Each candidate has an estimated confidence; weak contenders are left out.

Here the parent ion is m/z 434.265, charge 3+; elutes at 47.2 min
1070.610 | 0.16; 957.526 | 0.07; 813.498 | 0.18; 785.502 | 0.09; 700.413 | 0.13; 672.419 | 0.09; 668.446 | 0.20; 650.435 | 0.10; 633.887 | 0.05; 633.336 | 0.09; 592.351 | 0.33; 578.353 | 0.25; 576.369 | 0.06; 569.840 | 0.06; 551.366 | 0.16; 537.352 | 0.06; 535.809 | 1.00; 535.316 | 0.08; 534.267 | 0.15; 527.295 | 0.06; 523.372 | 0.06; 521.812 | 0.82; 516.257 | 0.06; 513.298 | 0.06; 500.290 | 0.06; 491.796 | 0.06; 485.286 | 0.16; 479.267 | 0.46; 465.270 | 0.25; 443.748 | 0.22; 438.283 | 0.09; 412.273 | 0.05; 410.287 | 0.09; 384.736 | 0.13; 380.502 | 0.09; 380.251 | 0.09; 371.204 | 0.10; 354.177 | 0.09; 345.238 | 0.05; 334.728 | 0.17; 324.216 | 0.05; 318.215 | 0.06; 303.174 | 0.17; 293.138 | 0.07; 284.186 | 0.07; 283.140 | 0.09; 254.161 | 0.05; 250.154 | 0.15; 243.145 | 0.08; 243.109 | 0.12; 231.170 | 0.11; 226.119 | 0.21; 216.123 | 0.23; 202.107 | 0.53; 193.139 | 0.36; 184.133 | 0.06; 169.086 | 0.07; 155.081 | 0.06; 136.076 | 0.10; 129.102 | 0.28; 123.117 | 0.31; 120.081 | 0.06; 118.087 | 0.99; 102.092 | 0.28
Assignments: 118.087 is y1 | 136.076 is Y immonium | 231.170 is y2 | 243.109 is b3 | 243.145 is int NK | 254.161 is int PR | 334.728 is y6++ | 354.177 is b4-NH3 | 371.204 is b4 | 438.283 is int PRAI | 443.748 is b8++ | 479.267 is b9++ | 516.257 is b5-H2O | 527.295 is b10-NH3++ | 534.267 is b5 | 535.809 is b10++ | 551.366 is int PRAIL | 578.353 is y10-NH3++ | 592.351 is b11++ | 633.336 is b6 | 668.446 is y6 | 957.526 is b9 | 1070.610 is b10
ID: AGNKYVPRAILV
Confidence in the match: secure, 99%
Alternatives: none close
Modified residues: none | Calculated mass: 1299.7663 Da | Matched intensity: 46% | Bonds covered: 8 of 11 | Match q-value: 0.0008 | Source protein: Tubulin beta-2A chain (Tubb2a, Q7TMM9) | Observed mass: 1299.773 Da | Stretches of unproven order: A1-N3, P7-R8

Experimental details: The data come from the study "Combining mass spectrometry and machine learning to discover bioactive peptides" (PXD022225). The sample was obtained from Mus musculus. Undigested sample; no protease applied. Fragmented by HCD.